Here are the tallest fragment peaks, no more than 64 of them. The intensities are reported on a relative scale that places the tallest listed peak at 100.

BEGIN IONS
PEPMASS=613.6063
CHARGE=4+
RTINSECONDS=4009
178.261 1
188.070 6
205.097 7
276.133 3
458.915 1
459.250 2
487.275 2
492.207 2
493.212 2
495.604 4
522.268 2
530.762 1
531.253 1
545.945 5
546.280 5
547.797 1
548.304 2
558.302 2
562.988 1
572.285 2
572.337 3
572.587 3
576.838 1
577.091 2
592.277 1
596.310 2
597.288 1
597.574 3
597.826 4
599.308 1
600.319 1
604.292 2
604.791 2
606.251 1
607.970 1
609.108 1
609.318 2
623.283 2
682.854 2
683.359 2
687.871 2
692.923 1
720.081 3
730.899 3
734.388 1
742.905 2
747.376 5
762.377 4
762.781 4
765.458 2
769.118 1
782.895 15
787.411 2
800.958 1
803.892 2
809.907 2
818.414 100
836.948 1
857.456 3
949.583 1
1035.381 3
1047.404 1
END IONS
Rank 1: RLVLPGELAKHAVSEGTKAVTKF
How sure: moderate
Ions assigned:
687.871: y13(2+)
458.915: y13(3+)
562.988: y16(3+)
765.458: b7
949.583: b9
692.923: b13(2+)
800.958: b15(2+)
720.081: b21(3+)
762.781: b22(3+)
548.304: y5-17
742.905: y14-18(2+)
609.108: precursor-18(4+)
459.250: y13(3+) M+1

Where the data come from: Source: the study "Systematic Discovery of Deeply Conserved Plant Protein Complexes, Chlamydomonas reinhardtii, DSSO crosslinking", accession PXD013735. Sample origin: Chlamydomonas reinhardtii. The sample: run type: fraction series; strain: UTEX 90; material: whole-cell native extract; treatment: DSSO crosslinking (0.5 mM, 1 hour); extract: size exclusion chromatography fraction of native extract; fraction: SEC fraction 19. enzyme=chymotrypsin. The instrument in this experiment was Orbitrap Fusion Lumos; ions were fragmented by CID.